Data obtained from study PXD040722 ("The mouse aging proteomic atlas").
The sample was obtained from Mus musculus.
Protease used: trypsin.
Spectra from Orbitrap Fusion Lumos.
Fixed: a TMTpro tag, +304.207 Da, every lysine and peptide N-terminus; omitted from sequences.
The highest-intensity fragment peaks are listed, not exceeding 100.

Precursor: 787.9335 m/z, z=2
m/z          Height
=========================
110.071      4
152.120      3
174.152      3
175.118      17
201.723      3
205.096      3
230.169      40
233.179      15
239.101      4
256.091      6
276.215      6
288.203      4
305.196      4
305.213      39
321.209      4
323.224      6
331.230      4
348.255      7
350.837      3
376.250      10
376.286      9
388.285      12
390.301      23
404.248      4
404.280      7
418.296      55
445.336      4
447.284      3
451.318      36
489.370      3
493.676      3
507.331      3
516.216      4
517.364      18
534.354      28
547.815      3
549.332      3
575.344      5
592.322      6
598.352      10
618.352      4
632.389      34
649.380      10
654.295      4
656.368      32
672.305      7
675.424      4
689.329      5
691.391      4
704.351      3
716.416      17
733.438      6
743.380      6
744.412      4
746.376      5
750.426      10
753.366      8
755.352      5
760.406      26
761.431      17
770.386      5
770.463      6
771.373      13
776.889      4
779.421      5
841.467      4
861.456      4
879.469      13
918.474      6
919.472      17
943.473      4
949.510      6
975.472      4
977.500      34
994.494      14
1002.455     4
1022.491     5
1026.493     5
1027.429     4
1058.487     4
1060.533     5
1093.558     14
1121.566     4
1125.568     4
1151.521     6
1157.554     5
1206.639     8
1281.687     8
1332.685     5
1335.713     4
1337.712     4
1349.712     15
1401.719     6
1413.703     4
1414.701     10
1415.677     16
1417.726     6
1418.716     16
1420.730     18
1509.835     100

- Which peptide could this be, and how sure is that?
  IVDETDM(ox)K
ID confidence: confident, 99%

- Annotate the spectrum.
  [(451.318, "y1 +K"), (598.352, "y2 +M(ox)"), (943.473, "y5 +ETD"), (1058.487, "y6 +D"), (1157.554, "y7 +V"), (418.296, "b1 +I"), (517.364, "b2 +V"), (632.389, "b3 +D"), (761.431, "b4 +E"), (977.500, "b6 +TD"), (534.354, "y2-CH4SO"), (649.380, "y3-CH4SO"), (750.426, "y4-CH4SO"), (879.469, "y5-CH4SO"), (994.494, "y6-CH4SO"), (1093.558, "y7-CH4SO"), (390.301, "a1"), (489.370, "a2"), (733.438, "a4"), (949.510, "a6"), (779.421, "precursor-NH3^2"), (305.213, "intact tag")]

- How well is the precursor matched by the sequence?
  Since the calculated m/z is 787.9332, the error works out to +0.4 ppm.